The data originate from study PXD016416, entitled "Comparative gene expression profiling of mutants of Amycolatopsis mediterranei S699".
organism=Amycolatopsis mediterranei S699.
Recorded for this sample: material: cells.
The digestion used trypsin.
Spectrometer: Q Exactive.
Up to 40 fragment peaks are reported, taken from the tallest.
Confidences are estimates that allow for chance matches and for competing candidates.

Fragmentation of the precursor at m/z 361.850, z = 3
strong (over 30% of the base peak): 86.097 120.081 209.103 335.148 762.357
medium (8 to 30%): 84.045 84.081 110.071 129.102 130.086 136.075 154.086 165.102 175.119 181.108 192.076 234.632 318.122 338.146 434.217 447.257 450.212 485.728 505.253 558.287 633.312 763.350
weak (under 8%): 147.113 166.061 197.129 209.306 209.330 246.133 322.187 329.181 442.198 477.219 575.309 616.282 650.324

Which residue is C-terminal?
Arginine, symbol R.

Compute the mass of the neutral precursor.
Subtract 1.00728 from the m/z and multiply the result by 3: 1082.528 Da.

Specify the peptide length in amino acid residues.
The peptide is 9 residues long.

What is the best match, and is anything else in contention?
  IAHEQAVC[Carbamidomethyl]R	99%

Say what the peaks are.
175.119 y1+ +R, 335.148 y2+ +C[Carbamidomethyl], 434.217 y3+ +V, 505.253 y4+ +A, 633.312 y5+ +Q, 762.357 y6+ +E, 450.212 y7++ +H, 485.728 y8++ +A, 322.187 b3+ +IAH, 650.324 b6+ +EQA, 318.122 y2-NH3+, 616.282 y5-NH3+, 477.219 y8-NH3++, 181.108 int AH-CO, 209.103 int AH, 338.146 int AHE, 84.045 Imm-E-H2O, 86.097 Imm-L/I, 110.071 Imm-H